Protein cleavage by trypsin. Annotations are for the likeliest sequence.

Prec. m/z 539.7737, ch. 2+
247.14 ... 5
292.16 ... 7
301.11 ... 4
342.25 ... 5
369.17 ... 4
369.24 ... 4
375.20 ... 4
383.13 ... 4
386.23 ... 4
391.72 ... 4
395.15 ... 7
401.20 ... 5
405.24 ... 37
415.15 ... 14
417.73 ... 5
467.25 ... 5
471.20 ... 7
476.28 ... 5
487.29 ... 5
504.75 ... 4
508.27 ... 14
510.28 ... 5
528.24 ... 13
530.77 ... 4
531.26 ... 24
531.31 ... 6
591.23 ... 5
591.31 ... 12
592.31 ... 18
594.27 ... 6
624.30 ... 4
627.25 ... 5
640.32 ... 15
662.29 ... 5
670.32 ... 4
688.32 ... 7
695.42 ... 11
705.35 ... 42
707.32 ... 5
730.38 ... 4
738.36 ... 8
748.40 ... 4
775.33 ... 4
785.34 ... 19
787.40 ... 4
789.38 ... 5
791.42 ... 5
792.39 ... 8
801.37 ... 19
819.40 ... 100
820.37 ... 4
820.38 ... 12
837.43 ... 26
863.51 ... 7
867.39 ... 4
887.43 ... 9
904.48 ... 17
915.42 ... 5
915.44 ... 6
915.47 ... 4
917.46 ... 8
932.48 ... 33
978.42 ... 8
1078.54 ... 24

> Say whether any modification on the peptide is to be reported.
No modifications to list.

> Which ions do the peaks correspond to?
787.40 y7 | 292.16 b2 | 405.24 b3 | 476.28 b4 | 591.31 b5 | 705.35 b6 | 819.40 b7 | 932.48 b8 | 688.32 b6-NH3 | 801.37 b7-H2O | 401.20 b7-H2O++ | 915.44 b8-NH3 | 904.48 a8 | 530.77 p-H2O++ | 531.26 p-NH3++ | 1078.54 p | 301.11 internal-ADN

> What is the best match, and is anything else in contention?
KYIADNNIQ
P(correct): 99%
Next best: none